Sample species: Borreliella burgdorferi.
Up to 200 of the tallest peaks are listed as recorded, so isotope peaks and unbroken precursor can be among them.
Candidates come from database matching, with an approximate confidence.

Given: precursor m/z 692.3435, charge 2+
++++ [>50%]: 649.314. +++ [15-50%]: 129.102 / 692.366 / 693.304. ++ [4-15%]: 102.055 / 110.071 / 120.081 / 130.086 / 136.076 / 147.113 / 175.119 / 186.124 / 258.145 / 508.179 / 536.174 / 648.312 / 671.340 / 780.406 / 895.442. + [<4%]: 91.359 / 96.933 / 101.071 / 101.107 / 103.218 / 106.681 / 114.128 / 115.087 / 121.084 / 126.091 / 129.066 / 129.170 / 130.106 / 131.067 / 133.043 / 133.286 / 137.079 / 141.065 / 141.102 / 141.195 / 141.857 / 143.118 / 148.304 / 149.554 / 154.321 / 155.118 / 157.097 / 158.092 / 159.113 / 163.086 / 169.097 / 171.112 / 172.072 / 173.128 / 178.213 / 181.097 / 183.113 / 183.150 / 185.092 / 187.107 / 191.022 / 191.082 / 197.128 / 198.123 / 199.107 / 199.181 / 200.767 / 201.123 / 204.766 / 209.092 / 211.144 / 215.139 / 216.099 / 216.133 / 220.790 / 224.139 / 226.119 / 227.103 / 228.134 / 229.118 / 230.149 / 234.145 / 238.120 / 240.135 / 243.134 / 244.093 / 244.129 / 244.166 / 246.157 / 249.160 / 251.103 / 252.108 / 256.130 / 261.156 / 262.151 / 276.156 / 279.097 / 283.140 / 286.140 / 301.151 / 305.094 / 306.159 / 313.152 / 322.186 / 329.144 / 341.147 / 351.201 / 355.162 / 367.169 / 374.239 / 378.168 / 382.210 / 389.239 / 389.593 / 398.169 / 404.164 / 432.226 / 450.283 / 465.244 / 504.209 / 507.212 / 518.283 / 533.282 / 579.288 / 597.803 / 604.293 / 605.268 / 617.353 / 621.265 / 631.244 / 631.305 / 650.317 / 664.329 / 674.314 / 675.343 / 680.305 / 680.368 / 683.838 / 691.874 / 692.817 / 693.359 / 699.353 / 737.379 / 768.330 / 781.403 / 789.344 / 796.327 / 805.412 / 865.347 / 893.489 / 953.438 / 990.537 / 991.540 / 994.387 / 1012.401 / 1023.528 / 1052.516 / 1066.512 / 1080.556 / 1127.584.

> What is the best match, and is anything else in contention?
[Acetyl]-FNGKDYVEIEK (confidence 99%)

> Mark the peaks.
147.113 (y1 +K); 276.156 (y2 +E); 389.239 (y3 +I); 518.283 (y4 +E); 617.353 (y5 +V); 780.406 (y6 +Y); 895.442 (y7 +D); 1023.528 (y8 +K); 1080.556 (y9 +G); 597.803 (y10²⁺ +N); 129.102 (y1-H2O); 130.086 (y1-NH3); 258.145 (y2-H2O); 101.107 (Imm-K); 102.055 (Imm-E); 120.081 (Imm-F); 136.076 (Imm-Y); 121.084 (Imm-F isotope); 130.106 (y1-H2O isotope); 137.079 (Imm-Y isotope); 781.403 (y6 isotope)

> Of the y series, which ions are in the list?
y1, y2, y3, y4, y5, y6, y7, y8, y9 and y10.

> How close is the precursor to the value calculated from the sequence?
The calculated m/z equals 692.3432; accordingly, the error equals +0.5 ppm.